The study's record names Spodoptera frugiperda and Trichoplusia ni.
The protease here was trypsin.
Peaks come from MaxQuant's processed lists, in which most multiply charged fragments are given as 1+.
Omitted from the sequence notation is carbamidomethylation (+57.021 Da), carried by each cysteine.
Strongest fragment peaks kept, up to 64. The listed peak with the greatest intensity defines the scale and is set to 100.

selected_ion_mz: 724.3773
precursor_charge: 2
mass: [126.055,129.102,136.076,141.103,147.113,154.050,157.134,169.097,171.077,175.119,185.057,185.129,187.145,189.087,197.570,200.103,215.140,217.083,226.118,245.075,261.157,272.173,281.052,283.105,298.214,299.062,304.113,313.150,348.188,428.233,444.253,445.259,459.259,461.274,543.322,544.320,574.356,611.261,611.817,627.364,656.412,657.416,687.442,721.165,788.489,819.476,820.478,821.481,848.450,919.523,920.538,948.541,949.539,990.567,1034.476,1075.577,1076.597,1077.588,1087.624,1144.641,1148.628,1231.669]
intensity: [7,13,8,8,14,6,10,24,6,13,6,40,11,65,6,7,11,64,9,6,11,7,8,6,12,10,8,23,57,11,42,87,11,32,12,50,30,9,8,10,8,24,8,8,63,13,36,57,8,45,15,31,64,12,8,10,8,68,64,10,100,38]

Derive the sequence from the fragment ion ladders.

The precursor appears at m/z 724.3773 with charge 2+; its neutral mass is 1446.740 Da.

The y-ion series, read from the C-terminus, with a start of 19.018 (water plus a proton):
y1 147.113: +128.095 = K
y2 261.157: +114.044 = N
y3 348.188: +87.031 = S
y4 461.274: +113.086 = L/I
y5 574.356: +113.082 = L/I
y6 687.442: +113.086 = L/I
y7 788.489: +101.047 = T
y8 919.523: +131.034 = M
y9 990.567: +71.044 = A
y10 1087.624: +97.057 = P
y11 1144.641: +57.017 = G
y12 1231.669: +87.028 = S
From the final y ion to the full peptide (MH+): 216.08 = a gap that fits D + T, or E + S (order open)

b series (read from the N-terminus; start 1.007, a proton):
b2 217.083: +216.076 = a gap that fits D + T, or E + S (order open)
b3 304.113: +87.030 = S

That gives [216.076 Da]SGPAMTLLLSNK; these steps do not settle the rest. L stands for leucine or isoleucine, which have the same mass.

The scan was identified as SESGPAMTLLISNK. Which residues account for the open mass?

SE accounts for the 216.076 gap (calc. 216.075).
Whole peptide: calculated 1446.739 Da, measured 1446.740.

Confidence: very high
Peak assignments:
189.087	a2
217.083	b2
1087.624	y10
788.489	y7
348.188	y3
544.320	y10^2
919.523	y8
444.253	y4-NH3
1231.669	y12
461.274	y4
574.356	y5
169.097	int(PA)
313.150	int(SGPA)
147.113	y1
129.102	y1-H2O
990.567	y9
187.145	int(TL-CO)
215.140	int(TL)
261.157	y2
1144.641	y11
226.118	int(GPA)
687.442	y6
304.113	b3
141.103	int(PA-CO)